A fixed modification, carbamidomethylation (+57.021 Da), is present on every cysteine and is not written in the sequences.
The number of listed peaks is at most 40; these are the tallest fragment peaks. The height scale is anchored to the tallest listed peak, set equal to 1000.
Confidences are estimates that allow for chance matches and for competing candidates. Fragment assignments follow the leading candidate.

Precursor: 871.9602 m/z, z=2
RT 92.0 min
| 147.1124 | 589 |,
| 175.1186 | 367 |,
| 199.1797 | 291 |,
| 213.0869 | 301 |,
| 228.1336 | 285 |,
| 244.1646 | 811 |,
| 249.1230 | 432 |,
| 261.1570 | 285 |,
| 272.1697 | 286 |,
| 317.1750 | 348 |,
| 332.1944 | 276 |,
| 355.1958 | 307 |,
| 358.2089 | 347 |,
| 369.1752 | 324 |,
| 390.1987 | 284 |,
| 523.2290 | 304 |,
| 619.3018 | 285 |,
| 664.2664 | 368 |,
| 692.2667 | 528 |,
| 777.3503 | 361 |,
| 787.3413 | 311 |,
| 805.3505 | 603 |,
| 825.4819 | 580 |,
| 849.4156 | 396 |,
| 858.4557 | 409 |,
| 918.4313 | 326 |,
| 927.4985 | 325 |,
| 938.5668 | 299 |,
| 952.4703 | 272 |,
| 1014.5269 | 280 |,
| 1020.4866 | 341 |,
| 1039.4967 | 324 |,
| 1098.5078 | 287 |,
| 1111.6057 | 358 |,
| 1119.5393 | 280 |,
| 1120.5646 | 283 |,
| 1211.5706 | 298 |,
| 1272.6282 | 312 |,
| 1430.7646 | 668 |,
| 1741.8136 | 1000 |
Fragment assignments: 147.1124 is y1; 244.1646 is y2; 355.1958 is internal LPSG; 358.2089 is y3; 692.2667 is b5; 777.3503 is a6; 787.3413 is b6-18; 805.3505 is b6; 825.4819 is y8; 918.4313 is b7; 938.5668 is y9; 1272.6282 is b11
Proposed peptide: EYDFHLLPSGIINPK, confident
Modified residues: none
Chemical formula: C82H123N19O23
Error: +1.1 ppm
Matched intensity: 35%
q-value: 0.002
Residues whose order the peaks leave open: E1-H5, P8-I11

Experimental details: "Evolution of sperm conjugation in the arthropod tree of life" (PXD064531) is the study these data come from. The study traces how sperm conjugation evolved across arthropods and uses comparative proteomics of spermatostyles (sperm conjugate structures) from true bugs to test for molecular convergence with beetles. Spermatostyles pooled from several males were prepared in two replicate samples per species, each split into four gel slices. The sample: organism: Cuerna striata; material: spermatostyles (pooled from several males); extract: SDS-PAGE gel slice, in-gel tryptic digest; fraction: gel slice 4. The digestion used trypsin. Instrument of acquisition: Orbitrap Fusion Lumos.